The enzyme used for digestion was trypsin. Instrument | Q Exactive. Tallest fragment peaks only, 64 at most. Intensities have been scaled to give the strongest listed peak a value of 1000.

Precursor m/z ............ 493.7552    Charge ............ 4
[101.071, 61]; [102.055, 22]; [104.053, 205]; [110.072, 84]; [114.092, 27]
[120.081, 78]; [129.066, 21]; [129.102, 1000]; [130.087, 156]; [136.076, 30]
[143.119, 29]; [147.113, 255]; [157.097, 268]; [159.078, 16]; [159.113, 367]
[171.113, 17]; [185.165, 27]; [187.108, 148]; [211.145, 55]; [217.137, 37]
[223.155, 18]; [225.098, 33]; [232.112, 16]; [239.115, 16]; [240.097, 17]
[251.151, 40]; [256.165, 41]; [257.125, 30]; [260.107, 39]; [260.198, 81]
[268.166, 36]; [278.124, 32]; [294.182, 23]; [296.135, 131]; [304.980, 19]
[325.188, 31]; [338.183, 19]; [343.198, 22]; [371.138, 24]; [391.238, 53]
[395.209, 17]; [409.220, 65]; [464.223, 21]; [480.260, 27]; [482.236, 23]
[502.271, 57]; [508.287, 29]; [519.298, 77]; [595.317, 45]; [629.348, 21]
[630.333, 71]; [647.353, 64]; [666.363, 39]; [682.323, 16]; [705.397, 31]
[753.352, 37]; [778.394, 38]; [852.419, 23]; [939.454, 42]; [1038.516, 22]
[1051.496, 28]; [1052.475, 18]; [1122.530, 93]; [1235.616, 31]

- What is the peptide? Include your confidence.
  GVVSVASHIAGTDMQQMIK
Posterior probability: 99%

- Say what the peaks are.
  imm Q = 101.071, imm M = 104.053, imm H = 110.072, internal-AG = 129.066, a2 = 129.102, y1-NH3 = 130.087, internal-VA-CO = 143.119, y1 = 147.113, b2 = 157.097, internal-AS = 159.078, internal-VS-CO = 159.113, internal-VA = 171.113, internal-VS = 187.108, internal-HI-CO = 223.155, internal-SH = 225.098, internal-MQ-CO = 232.112, internal-HI = 251.151, b3 = 256.165, internal-QQ = 257.125, internal-MQ = 260.107, y2 = 260.198, internal-ASH-H2O = 278.124, internal-ASH = 296.135, b4-H2O = 325.188, internal-SHI = 338.183, b4 = 343.198, y3 = 391.238, internal-ASHI = 409.220, y4-NH3 = 502.271, y4 = 519.298, y5-NH3 = 630.333, y5 = 647.353, y6 = 778.394, y9 = 1051.496, y10 = 1122.530, y11 = 1235.616

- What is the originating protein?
  4-hydroxy-tetrahydrodipicolinate synthase (dapA, Q04796), residues 203 to 221.

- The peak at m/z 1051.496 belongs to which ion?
  m/z 1051.496 is due to y9, that is, the last 9 residues (GTDMQQMIK), charge 1+.

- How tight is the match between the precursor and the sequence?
  The m/z calculates to 493.7552, so the error is 0.0 ppm.

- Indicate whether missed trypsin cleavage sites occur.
  None were missed.